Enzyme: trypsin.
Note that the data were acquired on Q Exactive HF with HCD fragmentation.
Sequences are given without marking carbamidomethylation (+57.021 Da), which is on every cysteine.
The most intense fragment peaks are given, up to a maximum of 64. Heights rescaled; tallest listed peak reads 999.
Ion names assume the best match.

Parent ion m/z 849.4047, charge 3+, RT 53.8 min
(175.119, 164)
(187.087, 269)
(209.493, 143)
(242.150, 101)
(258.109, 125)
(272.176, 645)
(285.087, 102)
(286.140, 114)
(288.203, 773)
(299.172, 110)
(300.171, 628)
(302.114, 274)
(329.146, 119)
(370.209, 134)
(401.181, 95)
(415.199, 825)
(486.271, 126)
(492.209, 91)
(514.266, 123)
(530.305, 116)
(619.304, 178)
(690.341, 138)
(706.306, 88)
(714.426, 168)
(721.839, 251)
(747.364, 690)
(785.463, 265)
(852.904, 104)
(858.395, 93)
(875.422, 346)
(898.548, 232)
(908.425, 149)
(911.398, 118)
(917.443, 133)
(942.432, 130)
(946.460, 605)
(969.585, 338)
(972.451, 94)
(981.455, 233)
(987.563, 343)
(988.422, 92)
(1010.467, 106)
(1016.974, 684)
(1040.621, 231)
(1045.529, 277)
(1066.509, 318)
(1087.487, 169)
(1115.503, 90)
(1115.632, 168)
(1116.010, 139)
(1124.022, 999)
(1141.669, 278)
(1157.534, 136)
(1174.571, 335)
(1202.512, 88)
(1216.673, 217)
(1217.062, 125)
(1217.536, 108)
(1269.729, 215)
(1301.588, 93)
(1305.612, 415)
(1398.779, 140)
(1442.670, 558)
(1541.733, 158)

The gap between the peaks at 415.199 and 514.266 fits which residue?
A difference of 99.067 is observed; it matches valine (V), residue mass 99.068.

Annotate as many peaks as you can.
175.119 (y1); 288.203 (y2); 619.304 (y5); 690.341 (y6); 747.364 (y7); 875.422 (y8); 946.460 (y9); 1045.529 (y10); 1174.571 (y11); 1305.612 (y12); 1442.670 (y13); 721.839 (y13(2+)); 1541.733 (y14); 852.904 (y15(2+)); 981.455 (y17(2+)); 1016.974 (y18(2+)); 1066.509 (y19(2+)); 1124.022 (y20(2+)); 1217.062 (y21(2+)); 300.171 (b2); 415.199 (b3); 514.266 (b4); 858.395 (y8-NH3); 1157.534 (y11-NH3); 908.425 (y16-NH3(2+)); 972.451 (y17-H2O(2+)); 1115.503 (y20-NH3(2+)); 272.176 (a2); 486.271 (a4); 258.109 (int. EQ); 286.140 (int. DVA); 299.172 (int. VAQ); 302.114 (int. WD); 329.146 (int. AEQ); 401.181 (int. WDV); 492.209 (int. AEQY); 1116.010 (y20-NH3(2+) iso1)

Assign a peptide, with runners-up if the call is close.
LWDVAEQYVHMEVAQGASEDLR
Probability correct: 0.99